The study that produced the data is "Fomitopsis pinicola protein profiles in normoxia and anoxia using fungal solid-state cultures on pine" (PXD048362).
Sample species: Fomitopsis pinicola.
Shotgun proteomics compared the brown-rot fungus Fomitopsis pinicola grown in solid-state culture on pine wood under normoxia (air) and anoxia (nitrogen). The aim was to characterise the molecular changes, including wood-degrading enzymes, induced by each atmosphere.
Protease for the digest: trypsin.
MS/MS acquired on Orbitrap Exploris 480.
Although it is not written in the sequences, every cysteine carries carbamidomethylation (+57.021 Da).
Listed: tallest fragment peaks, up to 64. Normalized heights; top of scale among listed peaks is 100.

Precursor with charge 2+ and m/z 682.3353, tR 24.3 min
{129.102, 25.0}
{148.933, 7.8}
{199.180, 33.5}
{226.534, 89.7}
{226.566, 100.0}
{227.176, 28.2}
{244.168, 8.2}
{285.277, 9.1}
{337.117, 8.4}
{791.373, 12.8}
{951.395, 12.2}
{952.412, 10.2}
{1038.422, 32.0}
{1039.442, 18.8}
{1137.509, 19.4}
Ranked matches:
- LLVSCSNDQTAR, 0.90
Formula: C54H94N18O21S | Bonds covered: 4 of 11 | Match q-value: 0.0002 | Measured neutral mass: 1362.656 Da | Stretches of unproven order: S6-R12
Annotated peaks:
m/z 199.180: a2
m/z 227.176: b2
m/z 791.373: y7
m/z 951.395: y8
m/z 1038.422: y9
m/z 1137.509: y10